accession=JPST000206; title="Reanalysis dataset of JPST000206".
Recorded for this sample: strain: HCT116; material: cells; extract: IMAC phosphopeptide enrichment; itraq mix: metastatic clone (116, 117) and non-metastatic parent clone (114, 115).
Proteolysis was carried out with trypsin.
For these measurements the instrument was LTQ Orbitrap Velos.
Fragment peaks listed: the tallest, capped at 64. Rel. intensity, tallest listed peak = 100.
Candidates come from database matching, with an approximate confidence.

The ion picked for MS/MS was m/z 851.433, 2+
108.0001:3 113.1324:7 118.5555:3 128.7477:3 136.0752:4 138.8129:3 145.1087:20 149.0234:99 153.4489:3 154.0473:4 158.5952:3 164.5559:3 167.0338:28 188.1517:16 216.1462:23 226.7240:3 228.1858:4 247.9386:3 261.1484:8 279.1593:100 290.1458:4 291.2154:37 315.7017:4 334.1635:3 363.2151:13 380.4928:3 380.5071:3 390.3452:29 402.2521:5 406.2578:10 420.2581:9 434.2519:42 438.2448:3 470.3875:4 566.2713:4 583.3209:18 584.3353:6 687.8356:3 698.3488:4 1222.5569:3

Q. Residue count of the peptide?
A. It has 12 residues.

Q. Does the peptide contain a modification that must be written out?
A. Yes, it has an iTRAQ 4-plex tag on the N-terminus and an iTRAQ 4-plex tag on K12.

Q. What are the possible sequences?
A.
  (itraq4)-AFALNDLDDYEK(itraq4) (confidence 0.99)

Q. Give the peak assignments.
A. 136.0752 immonium Y | 145.1087 intact tag | 188.1517 a1 | 216.1462 b1 | 291.2154 y1 | 363.2151 b2 | 402.2521 y2-H2O | 406.2578 a3 | 420.2581 y2 | 434.2519 b3 | 583.3209 y3 | 698.3488 y4

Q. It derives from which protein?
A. Tubulin--tyrosine ligase-like protein 12 (TTLL12, Q14166), residues 499 to 510.